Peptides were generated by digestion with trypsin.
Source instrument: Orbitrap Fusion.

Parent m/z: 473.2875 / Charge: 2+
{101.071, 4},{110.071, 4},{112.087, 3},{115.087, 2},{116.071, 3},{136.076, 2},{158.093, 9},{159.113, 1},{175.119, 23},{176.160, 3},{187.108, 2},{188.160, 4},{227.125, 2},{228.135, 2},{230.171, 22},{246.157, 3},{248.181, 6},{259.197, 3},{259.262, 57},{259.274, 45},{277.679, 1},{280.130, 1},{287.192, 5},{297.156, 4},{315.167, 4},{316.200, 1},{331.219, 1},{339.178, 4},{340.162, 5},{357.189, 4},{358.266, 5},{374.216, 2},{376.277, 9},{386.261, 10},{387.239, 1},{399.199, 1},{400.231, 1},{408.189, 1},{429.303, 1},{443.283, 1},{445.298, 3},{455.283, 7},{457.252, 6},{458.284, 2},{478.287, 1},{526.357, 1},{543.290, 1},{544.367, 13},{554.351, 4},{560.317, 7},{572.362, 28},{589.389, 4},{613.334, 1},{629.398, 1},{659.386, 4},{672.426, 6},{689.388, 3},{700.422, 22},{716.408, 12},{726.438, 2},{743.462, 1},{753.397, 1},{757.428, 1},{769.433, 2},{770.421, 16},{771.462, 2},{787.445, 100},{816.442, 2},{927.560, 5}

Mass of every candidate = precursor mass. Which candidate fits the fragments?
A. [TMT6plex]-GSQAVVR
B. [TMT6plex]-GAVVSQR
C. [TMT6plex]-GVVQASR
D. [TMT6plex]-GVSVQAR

(D)

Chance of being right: 0.98
Ions assigned:
175.119  y1
246.157  y2
374.216  y3
560.317  y5
659.386  y6
287.192  b1
386.261  b2
572.362  b4
700.422  b5
771.462  b6
158.093  y1-NH3
357.189  y3-NH3
543.290  y5-NH3
455.283  b3-H2O
554.351  b4-H2O
259.197  a1
358.266  a2
445.298  a3
544.367  a4
672.426  a5
743.462  a6
297.156  SVQ-H2O internal
315.167  SVQ internal
101.071  Imm-Q
112.087  Imm-R-NH3
230.171  intact tag